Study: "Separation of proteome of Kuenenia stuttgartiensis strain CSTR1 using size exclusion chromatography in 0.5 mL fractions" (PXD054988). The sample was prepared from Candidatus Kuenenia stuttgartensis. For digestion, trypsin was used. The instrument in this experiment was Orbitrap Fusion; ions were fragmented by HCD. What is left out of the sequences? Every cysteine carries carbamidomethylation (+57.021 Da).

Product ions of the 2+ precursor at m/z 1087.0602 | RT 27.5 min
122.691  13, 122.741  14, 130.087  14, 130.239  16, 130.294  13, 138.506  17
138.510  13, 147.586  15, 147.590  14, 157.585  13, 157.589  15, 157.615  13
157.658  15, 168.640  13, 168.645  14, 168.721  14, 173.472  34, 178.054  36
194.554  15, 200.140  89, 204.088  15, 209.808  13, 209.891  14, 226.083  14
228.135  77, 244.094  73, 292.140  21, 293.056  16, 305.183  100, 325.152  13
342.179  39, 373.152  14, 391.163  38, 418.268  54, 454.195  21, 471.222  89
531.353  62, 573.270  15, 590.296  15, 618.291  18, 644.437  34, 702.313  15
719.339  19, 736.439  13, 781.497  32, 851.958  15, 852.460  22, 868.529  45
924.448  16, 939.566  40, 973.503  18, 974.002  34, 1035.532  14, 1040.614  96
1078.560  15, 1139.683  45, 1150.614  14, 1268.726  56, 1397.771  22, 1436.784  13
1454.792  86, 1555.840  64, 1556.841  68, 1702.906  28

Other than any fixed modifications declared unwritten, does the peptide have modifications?
Nope.

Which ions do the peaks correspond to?
ion	m/z
y3 +GTK	305.183
y4 +I	418.268
y5 +L	531.353
y6 +I	644.437
y7 +H	781.497
y8 +S	868.529
y9 +A	939.566
y10 +T	1040.614
y11 +V	1139.683
y12 +E	1268.726
y13 +E	1397.771
y14 +G	1454.792
y15 +T	1555.840
y16 +F	1702.906
y16^2+	851.958
y18^2+ +NE	973.503
b2 +NI	228.135
b3 +N	342.179
b4 +E	471.222
b5 +F	618.291
b6 +T	719.339
y1-17	130.087
y14-18	1436.784
b3-17	325.152
b4-17	454.195
b6-17	702.313
a2	200.140
a5	590.296
parent-17^2+	1078.560
int. NE-18	226.083
int. NE	244.094
int. NEF-18	373.152
int. NEF	391.163
y16^2+ 13C	852.460
y18^2+ 13C	974.002
y15 13C	1556.841

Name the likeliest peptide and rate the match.
NINEFTGEEVTASHILIGTK
Reliability: 0.99